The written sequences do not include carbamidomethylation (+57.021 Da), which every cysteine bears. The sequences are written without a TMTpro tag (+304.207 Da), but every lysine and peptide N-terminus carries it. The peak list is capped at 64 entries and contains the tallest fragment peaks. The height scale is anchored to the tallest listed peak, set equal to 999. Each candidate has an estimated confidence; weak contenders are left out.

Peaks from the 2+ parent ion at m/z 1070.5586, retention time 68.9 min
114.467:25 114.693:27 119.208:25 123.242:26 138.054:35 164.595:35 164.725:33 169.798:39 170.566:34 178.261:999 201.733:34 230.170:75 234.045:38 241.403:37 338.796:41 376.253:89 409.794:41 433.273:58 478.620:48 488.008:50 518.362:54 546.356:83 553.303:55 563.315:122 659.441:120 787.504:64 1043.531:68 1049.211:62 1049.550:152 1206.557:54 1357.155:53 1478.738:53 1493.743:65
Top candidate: AGILQFTPENSDSTLSR
Confidence: 90%
Mods: only the fixed ones
Calculated mass: 2139.1133 Da
Error: -5.0 ppm
Matched intensity: 23%
Cleavages seen: 7 of 16
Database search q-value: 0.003
Source protein: Dystonin (Dst, Q91ZU6)
Precursor neutral mass: 2139.103 Da
Order not shown by the fragments: T7-D12, S13-R17
Fragment matches:
  376.253 b1
  433.273 b2
  518.362 a3
  546.356 b3
  563.315 y5
  659.441 b4
  787.504 b5
  1206.557 y11

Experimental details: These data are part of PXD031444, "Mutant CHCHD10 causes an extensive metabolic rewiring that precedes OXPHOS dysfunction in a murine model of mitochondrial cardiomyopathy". The material is from Mus musculus. Experimental condition: material: heart. The proteins had been digested by trypsin. Spectra were acquired by HCD fragmentation; the instrument was Orbitrap Fusion Lumos.